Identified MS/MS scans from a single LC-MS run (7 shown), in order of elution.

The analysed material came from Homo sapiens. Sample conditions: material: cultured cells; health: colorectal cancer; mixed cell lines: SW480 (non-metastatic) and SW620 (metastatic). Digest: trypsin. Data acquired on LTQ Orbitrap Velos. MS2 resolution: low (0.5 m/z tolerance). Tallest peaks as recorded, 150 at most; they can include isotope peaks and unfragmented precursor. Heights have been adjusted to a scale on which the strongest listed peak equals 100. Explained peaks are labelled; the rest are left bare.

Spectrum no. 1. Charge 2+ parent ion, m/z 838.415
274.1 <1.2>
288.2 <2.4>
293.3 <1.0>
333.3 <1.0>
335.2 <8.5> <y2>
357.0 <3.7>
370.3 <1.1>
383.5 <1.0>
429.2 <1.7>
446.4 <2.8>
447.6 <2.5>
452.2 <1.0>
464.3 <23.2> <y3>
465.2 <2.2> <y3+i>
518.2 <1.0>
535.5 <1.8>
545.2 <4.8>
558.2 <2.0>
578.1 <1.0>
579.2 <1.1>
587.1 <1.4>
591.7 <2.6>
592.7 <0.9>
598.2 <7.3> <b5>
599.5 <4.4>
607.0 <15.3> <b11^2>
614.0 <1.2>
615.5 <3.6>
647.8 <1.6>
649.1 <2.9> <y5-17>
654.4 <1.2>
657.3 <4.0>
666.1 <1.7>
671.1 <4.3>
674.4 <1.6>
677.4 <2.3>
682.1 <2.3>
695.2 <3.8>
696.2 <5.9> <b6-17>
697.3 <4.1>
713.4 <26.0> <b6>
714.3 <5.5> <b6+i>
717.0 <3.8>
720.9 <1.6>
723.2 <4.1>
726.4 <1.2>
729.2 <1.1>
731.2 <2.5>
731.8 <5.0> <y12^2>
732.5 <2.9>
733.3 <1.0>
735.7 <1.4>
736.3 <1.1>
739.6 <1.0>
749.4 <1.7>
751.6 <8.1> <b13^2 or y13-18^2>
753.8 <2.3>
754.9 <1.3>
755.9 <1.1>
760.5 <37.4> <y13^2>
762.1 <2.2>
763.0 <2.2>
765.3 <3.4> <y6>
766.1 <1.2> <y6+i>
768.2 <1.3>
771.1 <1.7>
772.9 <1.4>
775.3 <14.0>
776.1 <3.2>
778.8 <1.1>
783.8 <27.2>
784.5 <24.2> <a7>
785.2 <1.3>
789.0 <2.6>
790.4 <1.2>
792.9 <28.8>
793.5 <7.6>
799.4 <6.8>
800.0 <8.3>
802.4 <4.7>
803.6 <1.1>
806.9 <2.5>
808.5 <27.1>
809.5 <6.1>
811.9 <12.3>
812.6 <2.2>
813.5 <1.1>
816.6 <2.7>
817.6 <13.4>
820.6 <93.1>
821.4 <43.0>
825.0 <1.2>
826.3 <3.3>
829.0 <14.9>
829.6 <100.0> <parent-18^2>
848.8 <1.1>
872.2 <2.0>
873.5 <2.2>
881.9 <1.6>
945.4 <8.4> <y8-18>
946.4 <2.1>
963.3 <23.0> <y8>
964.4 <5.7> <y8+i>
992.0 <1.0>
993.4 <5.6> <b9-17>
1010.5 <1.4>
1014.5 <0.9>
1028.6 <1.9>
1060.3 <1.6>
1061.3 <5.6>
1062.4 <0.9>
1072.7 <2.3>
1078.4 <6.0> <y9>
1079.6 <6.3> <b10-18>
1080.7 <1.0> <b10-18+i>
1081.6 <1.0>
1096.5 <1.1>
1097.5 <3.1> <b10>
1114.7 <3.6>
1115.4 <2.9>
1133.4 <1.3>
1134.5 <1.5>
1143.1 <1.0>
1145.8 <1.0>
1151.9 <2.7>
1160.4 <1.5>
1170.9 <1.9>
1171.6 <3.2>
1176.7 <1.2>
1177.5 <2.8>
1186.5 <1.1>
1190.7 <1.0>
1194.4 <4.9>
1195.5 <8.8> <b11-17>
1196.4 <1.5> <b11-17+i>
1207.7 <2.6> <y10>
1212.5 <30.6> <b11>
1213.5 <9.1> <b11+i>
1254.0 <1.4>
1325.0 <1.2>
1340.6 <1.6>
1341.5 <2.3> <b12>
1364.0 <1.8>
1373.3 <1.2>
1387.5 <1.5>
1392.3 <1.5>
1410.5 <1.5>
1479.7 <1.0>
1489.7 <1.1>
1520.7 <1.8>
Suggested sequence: RGRVEDVVVSDEC(cam)R
Posterior probability: 0.99
Other candidates: none close

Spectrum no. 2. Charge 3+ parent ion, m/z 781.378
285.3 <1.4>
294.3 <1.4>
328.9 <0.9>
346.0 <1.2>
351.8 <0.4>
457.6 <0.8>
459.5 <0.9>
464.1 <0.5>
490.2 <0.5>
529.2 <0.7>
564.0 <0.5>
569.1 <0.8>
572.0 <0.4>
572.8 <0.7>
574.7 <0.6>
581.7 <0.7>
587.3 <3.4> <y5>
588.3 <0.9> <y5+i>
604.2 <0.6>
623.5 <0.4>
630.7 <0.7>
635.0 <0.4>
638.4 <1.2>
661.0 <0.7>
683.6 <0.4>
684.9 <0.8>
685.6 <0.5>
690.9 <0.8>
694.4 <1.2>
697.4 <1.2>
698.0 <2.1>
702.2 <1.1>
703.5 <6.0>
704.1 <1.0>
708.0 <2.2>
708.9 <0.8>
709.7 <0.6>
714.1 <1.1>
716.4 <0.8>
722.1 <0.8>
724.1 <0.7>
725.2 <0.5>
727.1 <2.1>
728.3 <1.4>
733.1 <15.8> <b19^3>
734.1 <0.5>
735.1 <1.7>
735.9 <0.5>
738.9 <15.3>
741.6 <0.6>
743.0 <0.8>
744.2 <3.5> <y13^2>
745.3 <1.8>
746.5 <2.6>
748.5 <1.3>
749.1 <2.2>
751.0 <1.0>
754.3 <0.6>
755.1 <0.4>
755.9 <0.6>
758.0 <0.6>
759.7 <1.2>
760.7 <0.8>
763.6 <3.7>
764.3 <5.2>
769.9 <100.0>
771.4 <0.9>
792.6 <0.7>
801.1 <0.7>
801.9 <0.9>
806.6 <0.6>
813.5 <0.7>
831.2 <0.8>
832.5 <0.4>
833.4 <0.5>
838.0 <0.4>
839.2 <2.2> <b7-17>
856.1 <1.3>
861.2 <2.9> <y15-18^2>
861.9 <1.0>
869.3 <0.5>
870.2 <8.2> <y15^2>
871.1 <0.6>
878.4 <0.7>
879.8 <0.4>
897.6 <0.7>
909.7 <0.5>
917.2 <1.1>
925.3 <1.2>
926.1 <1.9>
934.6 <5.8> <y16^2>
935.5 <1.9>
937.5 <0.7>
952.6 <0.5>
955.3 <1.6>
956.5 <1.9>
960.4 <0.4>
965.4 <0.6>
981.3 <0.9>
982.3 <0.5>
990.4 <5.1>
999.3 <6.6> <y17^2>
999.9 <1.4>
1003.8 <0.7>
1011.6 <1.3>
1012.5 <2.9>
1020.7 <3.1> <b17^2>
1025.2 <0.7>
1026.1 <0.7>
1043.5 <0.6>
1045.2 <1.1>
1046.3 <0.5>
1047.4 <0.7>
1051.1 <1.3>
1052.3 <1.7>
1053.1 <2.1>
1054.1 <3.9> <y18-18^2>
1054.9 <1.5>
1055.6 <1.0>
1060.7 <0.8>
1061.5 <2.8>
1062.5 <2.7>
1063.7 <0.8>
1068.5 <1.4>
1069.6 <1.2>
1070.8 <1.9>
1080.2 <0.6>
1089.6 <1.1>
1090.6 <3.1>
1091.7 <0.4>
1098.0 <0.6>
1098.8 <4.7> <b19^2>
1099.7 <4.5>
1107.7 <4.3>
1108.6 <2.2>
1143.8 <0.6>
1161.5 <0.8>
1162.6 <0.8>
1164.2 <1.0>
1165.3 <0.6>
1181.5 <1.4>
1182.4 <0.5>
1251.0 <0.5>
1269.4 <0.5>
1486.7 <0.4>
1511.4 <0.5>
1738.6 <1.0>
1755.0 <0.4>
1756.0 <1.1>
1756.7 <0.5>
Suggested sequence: C(cam)GQEEHDVLLSNEEDRKVGK
Posterior probability: 0.99
Other candidates: none close

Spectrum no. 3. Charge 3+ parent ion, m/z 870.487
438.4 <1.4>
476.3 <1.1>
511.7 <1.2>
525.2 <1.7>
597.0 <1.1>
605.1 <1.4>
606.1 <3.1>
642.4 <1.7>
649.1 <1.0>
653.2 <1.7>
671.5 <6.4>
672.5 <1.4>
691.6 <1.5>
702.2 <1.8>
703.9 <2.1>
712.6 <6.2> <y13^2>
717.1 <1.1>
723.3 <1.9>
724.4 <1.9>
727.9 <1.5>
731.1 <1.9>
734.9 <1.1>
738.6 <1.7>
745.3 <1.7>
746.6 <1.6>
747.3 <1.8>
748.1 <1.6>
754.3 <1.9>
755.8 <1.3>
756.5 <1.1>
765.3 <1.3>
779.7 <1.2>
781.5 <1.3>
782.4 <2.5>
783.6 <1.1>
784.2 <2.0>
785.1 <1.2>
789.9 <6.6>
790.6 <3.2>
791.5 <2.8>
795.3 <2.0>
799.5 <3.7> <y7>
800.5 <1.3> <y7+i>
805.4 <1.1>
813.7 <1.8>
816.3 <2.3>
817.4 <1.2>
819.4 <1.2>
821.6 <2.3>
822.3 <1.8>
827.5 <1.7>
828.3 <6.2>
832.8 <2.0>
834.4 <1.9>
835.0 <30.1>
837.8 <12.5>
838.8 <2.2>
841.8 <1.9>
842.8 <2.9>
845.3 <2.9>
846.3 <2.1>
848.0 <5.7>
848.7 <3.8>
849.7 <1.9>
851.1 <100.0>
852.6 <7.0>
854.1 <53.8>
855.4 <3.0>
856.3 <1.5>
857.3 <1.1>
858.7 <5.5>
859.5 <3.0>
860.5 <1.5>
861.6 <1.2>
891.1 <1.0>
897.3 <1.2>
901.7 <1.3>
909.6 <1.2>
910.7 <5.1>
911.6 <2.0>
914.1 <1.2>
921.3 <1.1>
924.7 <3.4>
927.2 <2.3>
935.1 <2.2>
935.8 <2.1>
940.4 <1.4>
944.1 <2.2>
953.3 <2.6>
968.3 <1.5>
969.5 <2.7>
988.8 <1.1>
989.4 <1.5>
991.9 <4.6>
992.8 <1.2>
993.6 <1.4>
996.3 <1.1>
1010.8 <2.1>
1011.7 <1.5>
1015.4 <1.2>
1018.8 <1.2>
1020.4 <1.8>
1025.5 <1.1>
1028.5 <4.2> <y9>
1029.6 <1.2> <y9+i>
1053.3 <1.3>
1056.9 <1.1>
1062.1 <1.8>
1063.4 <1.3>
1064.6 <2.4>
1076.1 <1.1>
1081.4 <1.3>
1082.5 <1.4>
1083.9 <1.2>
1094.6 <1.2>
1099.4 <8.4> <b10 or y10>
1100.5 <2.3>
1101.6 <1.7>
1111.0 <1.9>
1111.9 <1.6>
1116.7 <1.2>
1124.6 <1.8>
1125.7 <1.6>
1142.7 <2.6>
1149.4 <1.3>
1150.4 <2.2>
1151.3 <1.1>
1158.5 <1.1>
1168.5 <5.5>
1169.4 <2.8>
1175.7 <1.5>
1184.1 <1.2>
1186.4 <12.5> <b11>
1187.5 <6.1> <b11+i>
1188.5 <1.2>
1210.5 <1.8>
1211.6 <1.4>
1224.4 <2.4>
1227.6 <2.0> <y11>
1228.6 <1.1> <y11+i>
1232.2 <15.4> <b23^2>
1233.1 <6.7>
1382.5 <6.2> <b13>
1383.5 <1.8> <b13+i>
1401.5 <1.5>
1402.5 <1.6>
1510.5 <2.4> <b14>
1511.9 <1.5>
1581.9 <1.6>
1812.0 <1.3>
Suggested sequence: LEAEEGRNSLSPVQATQKPLVSKK
Posterior probability: 0.99
Other candidates: none close

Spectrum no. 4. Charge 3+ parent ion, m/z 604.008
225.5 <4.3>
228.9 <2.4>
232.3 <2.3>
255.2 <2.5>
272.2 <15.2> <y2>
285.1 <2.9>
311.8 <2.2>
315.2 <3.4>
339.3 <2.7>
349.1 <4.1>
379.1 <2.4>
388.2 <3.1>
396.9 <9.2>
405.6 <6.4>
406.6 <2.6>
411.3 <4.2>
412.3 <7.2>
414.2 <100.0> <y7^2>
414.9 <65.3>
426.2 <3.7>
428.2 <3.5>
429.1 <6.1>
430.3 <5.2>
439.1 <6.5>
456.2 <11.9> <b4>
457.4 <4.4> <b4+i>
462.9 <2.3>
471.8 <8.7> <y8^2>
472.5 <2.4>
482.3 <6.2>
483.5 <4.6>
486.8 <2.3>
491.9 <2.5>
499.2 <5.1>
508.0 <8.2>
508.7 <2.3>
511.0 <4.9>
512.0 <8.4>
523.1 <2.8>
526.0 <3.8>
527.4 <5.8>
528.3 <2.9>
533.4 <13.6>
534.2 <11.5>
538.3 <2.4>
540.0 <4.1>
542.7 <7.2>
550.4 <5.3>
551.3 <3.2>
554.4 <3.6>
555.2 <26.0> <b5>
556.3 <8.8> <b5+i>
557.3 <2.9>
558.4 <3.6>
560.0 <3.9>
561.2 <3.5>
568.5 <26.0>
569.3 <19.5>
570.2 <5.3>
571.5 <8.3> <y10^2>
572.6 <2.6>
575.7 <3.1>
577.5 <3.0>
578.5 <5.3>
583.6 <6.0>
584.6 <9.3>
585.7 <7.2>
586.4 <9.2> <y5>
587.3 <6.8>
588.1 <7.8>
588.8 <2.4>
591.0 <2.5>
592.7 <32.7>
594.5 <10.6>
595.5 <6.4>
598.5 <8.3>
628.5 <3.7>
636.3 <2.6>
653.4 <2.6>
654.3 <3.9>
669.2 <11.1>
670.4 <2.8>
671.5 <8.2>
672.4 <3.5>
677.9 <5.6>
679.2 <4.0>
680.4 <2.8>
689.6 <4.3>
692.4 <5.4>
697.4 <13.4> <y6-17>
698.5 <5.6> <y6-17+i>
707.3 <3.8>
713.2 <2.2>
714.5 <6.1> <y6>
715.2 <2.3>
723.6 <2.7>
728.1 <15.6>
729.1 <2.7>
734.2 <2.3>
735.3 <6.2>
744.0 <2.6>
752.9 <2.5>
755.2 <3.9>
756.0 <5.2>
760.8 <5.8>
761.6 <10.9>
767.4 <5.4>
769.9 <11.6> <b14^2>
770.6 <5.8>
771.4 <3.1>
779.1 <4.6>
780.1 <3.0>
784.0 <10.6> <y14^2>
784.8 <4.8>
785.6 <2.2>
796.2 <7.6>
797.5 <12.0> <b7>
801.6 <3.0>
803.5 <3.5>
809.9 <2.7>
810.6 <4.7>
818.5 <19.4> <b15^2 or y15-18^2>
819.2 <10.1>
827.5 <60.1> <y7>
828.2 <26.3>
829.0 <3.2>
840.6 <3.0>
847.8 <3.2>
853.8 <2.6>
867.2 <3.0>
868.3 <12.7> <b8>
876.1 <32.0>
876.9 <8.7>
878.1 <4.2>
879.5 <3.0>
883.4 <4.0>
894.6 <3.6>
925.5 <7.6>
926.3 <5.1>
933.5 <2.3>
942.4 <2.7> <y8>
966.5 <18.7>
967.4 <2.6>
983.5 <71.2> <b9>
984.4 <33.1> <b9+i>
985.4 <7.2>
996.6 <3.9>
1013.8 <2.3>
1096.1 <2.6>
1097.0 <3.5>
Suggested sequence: RSVLVNQADLQSARPR
Posterior probability: 0.99
Other candidates: none close

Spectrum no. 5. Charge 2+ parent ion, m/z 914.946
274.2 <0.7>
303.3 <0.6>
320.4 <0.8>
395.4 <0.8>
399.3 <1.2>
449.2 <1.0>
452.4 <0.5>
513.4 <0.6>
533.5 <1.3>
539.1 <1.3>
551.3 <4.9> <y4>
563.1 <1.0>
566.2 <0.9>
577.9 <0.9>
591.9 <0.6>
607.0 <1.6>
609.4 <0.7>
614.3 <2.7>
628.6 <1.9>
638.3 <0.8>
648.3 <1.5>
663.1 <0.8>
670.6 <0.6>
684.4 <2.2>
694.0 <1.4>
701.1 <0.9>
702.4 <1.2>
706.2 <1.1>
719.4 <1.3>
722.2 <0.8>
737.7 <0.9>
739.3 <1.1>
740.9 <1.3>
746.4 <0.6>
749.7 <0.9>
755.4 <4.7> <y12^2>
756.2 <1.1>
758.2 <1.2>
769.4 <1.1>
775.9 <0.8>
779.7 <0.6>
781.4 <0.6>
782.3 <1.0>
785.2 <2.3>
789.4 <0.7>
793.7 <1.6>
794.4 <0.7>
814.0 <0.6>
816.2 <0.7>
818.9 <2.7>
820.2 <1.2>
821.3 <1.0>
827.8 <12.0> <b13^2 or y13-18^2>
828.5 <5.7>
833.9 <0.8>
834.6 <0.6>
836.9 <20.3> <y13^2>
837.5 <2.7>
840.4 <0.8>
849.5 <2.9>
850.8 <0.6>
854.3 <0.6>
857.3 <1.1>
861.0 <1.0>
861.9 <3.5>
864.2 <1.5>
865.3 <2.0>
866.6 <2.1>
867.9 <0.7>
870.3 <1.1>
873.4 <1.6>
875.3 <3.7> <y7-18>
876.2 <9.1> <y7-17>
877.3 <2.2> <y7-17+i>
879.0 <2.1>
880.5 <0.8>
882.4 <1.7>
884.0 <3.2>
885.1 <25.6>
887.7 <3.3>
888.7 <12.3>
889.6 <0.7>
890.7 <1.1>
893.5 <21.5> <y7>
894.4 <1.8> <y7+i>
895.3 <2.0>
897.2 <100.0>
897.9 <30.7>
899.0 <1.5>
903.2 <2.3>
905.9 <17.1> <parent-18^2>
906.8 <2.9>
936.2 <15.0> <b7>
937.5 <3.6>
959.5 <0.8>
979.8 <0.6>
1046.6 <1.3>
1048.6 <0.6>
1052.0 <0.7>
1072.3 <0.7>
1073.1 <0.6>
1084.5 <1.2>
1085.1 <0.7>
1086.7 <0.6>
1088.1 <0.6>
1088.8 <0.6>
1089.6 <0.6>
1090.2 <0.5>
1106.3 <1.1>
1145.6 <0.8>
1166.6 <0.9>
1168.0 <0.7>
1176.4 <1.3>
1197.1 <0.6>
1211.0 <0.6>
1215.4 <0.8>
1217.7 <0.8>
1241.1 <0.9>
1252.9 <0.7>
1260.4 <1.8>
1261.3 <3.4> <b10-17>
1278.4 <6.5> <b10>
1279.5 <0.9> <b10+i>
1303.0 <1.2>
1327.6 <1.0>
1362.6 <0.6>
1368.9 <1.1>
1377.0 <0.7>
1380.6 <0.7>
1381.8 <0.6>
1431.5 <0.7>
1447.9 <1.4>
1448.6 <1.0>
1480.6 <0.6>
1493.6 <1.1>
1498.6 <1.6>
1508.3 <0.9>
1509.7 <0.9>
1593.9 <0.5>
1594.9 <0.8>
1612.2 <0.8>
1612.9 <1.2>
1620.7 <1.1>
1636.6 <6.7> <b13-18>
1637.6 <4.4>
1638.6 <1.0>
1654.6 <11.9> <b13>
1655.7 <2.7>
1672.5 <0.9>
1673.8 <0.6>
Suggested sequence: RYEMLQDNVEGYRR
Posterior probability: 0.99
Other candidates: none close

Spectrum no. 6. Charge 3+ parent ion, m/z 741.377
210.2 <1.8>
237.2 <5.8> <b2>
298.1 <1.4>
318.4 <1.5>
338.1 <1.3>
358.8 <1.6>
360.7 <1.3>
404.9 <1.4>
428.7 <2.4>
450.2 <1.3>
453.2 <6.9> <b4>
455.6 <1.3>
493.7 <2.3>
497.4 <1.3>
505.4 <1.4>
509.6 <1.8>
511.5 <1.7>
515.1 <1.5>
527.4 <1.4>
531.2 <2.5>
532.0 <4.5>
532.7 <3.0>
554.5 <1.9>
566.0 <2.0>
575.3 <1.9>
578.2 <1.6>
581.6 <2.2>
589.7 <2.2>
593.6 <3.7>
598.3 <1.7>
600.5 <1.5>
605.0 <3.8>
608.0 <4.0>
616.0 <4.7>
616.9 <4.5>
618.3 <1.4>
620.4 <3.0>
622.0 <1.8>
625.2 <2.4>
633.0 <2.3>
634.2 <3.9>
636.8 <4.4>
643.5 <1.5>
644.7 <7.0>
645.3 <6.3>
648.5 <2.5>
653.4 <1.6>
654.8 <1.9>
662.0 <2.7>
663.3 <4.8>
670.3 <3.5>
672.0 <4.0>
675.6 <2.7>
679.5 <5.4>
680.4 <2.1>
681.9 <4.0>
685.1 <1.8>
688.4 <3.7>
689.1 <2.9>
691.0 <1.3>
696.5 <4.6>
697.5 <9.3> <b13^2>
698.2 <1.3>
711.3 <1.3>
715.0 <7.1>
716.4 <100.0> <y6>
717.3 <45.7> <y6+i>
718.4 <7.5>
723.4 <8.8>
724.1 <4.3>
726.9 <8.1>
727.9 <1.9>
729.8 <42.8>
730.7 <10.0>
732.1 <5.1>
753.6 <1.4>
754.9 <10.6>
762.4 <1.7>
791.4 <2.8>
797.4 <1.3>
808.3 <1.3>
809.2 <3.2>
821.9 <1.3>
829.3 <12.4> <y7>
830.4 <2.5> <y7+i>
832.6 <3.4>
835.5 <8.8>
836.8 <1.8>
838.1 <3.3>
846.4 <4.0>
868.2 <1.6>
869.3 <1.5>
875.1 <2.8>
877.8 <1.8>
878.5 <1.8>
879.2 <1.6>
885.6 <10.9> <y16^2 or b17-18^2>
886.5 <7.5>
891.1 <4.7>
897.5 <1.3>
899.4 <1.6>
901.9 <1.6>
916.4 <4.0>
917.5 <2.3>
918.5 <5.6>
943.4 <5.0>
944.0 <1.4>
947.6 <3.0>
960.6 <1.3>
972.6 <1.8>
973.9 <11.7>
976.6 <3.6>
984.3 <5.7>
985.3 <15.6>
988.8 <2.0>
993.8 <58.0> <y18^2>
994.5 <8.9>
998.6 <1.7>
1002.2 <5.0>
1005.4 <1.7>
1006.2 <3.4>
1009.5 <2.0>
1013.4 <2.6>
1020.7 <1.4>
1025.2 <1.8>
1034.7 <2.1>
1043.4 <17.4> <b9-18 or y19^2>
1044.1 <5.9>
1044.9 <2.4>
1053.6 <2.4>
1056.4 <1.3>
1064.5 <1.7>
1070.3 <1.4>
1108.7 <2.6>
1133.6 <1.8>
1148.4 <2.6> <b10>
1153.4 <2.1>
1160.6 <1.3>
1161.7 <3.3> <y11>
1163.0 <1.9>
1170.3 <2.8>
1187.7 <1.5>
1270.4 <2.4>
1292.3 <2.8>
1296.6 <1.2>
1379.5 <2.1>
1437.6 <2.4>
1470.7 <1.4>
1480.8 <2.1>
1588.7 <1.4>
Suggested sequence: HVTDYKTSESTGSLPSPFLR
Posterior probability: 0.99
Other candidates: none close

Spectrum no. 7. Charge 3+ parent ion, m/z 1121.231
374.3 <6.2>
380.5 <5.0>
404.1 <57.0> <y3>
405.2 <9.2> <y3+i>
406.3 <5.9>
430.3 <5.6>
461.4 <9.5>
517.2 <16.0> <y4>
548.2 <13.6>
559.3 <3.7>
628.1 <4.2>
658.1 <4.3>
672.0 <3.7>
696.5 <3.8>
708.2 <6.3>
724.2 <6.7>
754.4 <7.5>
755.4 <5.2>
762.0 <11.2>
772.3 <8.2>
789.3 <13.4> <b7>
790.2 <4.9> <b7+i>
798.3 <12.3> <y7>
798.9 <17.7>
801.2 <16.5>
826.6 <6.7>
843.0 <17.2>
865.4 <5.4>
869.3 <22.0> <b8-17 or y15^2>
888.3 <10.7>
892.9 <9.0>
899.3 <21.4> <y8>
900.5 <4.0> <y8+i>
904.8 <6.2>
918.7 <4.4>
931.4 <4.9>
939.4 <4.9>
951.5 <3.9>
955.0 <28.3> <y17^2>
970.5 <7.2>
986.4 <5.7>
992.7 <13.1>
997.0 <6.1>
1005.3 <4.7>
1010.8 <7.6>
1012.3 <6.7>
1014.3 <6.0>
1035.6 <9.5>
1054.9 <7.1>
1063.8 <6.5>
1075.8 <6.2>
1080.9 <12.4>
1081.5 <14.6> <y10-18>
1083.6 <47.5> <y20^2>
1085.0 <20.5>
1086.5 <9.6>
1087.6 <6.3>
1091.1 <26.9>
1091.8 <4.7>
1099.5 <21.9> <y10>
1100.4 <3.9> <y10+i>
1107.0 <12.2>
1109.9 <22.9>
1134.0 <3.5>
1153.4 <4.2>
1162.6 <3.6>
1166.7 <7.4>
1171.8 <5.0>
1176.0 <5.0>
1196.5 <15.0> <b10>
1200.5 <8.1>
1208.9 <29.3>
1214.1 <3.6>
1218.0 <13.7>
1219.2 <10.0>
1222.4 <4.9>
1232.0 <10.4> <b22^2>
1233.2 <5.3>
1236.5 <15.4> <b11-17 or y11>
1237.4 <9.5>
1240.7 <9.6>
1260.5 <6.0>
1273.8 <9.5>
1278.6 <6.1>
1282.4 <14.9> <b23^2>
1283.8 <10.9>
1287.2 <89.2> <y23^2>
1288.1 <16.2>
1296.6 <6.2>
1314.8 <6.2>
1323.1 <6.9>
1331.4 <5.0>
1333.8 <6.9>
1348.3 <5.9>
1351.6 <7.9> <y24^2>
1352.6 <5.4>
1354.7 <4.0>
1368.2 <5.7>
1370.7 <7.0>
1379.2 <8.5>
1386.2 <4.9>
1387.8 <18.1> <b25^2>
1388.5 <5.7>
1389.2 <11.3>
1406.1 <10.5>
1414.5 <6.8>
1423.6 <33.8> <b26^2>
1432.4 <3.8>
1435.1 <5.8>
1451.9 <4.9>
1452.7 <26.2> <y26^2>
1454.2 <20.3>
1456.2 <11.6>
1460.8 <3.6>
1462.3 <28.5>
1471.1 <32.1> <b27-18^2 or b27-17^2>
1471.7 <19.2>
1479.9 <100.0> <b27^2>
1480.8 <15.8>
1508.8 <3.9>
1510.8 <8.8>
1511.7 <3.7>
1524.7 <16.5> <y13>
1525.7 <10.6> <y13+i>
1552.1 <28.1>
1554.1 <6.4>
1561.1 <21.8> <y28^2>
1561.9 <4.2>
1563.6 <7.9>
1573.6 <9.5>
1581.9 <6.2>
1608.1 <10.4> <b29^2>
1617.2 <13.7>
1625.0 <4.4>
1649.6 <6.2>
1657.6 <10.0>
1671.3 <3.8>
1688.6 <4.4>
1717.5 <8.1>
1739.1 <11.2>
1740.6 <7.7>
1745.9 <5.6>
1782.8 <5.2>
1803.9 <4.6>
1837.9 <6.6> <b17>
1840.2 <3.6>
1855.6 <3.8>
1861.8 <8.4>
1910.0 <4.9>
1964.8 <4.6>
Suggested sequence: LKGC(cam)SNEPYFGSLTALVC(cam)QHSITPLALPC(cam)K
Posterior probability: 0.99
Other candidates: none close